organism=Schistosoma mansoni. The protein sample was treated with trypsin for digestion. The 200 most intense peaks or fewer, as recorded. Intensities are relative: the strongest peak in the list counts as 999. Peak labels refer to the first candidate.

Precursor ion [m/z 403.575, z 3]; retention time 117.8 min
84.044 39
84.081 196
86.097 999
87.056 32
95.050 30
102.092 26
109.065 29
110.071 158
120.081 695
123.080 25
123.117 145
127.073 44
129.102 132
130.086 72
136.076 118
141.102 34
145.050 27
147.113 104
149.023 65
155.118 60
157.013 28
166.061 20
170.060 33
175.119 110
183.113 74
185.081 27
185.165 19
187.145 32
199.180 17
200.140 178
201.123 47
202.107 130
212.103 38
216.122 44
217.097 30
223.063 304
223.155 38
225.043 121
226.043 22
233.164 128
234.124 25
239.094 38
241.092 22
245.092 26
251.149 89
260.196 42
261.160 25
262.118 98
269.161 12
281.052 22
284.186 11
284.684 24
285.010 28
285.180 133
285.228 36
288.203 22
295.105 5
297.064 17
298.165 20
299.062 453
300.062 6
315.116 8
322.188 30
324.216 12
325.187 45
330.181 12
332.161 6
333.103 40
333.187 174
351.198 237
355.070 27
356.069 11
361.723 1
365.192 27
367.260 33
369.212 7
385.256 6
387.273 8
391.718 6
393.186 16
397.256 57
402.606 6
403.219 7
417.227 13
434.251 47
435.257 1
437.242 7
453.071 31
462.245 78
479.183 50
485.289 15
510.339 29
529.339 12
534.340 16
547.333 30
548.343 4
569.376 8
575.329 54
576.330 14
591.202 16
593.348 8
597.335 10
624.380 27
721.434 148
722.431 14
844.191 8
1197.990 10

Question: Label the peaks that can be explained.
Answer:
mz,ion
147.113,y1 +K
260.196,y2 +L
397.256,y3 +H
510.339,y4 +L
624.380,y5 +N
721.434,y6 +P
261.160,b2 +LF
129.102,y1-H2O
130.086,y1-NH3
233.164,a2
325.187,int(NLP)
365.192,int(NLH)
462.245,int(PNLH)
575.329,int(PNLHL)
84.081,immonium K-NH3
86.097,immonium L/I
87.056,immonium N
110.071,immonium H
120.081,immonium F
576.330,int(PNLHL) 13C
722.431,y6 13C

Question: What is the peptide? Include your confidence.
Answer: {"LFNLPNLHLK": "99%"}